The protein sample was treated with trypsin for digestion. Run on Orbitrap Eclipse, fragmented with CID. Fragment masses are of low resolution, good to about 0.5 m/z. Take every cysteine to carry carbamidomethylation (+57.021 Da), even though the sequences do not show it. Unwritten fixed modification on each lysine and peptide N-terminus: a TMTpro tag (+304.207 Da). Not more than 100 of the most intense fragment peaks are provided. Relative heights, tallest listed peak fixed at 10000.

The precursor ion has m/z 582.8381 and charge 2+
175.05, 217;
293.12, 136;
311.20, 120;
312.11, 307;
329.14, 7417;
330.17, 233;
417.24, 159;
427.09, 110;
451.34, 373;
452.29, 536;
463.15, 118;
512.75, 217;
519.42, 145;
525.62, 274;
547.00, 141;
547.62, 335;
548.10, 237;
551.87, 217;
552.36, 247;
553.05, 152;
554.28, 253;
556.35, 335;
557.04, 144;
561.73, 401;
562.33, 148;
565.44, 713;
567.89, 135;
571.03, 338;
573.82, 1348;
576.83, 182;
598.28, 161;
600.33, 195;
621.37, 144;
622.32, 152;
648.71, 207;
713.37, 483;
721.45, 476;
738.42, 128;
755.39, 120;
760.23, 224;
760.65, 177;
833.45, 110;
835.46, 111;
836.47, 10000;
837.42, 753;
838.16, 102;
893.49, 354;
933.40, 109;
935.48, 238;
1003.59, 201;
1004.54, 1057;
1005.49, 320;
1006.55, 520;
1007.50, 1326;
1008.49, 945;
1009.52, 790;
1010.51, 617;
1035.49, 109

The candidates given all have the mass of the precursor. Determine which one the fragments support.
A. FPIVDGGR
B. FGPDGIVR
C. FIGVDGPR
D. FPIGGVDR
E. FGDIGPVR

Option C: FIGVDGPR. The counts of b and y ions that match are 4 for A, 5 for B, 10 for C, 3 for D and 4 for E.

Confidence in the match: 0.99
Peak identities: 175.05 [y(1)] | 312.11 [y(3)-NH3] | 329.14 [y(3)] | 452.29 [b(1)] | 565.44 [b(2)] | 573.82 [precursor-H2O^2] | 713.37 [y(7)] | 721.45 [b(4)] | 836.47 [b(5)] | 837.42 [b(5) isotope] | 893.49 [b(6)]